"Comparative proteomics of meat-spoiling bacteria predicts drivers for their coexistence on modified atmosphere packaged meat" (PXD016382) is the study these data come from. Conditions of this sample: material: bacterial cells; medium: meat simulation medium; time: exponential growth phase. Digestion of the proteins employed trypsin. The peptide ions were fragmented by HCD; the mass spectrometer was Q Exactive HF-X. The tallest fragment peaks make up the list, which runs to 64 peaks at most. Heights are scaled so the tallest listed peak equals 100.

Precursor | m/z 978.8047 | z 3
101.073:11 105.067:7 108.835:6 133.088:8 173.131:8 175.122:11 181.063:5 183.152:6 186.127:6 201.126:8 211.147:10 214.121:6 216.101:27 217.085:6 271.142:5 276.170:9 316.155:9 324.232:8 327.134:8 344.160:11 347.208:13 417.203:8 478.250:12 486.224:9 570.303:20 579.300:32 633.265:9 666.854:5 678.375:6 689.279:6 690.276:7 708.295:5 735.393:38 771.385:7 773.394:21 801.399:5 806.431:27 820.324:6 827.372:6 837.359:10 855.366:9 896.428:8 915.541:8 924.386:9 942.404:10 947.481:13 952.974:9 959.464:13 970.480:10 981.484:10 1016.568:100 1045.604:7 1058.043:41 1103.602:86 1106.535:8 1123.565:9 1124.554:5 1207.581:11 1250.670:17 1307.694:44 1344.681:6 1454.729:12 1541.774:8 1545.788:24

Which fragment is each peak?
{"175.122": "y1", "276.170": "y2", "801.399": "y7", "959.464": "y9", "1106.535": "y10", "1207.581": "y11", "1545.788": "y14", "773.394": "y14++", "896.428": "y16++", "952.974": "y17++", "1058.043": "y19++", "1123.565": "y20++", "216.101": "b2", "344.160": "b3", "689.279": "b6", "820.324": "b7", "327.134": "b3-NH3", "324.232": "int PII", "570.303": "int PIIMD", "101.073": "immonium Q"}

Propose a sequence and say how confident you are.
SQQSEEMPIIMDPQLTFGTGTHETTR
How sure: 0.99
Probably co-isolated: SLDTSM(ox)GFSPLAGVTMATR [z=2] - b2 201.126, b3 316.155, y3 347.208, b4 417.203, y4 478.250, y5 579.300, b7 708.295, y7 735.393, y8 806.431, b8 855.366, b9 942.404, y10 1016.568, y11 1103.602, y12 1250.670, y13 1307.694, y14 1454.729